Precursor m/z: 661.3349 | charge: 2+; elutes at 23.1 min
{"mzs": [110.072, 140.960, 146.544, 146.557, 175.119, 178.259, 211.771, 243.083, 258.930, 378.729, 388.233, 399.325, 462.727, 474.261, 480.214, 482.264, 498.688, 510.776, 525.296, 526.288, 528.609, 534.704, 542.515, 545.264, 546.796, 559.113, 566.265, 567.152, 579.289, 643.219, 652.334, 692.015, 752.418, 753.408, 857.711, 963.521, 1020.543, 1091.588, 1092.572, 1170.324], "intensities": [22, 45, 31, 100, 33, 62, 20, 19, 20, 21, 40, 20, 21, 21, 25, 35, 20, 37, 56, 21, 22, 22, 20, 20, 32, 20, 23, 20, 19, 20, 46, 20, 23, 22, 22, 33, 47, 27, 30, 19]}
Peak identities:
- immonium H, 110.072
- y1, 175.119
- y3, 388.233
- y8(2+), 482.264
- y9(2+), 510.776
- y4, 525.296
- precursor-H2O(2+), 652.334
- y6, 752.418
- y8, 963.521
- y9, 1020.543
- y10, 1091.588
Match: ETAGPNQVHNVR (0.99)
Modified residues: none | Molecular formula: C54H88N20O19 | Calculated monoisotopic mass: 1320.6535 Da | Share of listed intensity explained: 34% | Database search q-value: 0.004 | Protein: RAS protein activator like-3 (RASAL3, Q86YV0) | Residues: 191-202 | Neutral mass: 1320.655 Da

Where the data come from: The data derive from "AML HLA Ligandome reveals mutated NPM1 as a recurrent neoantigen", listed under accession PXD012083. The biological source of the sample is Homo sapiens. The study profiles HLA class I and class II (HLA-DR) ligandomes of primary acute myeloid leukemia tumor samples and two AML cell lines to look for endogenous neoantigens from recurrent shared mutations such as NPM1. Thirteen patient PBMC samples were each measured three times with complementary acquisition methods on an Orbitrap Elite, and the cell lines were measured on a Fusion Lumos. The sample: clinical group: acute myeloid leukemia; extract: HLA-bound peptides (immunoprecipitation). Protease treatment was omitted before the peptides were measured. The fragments were produced by HCD.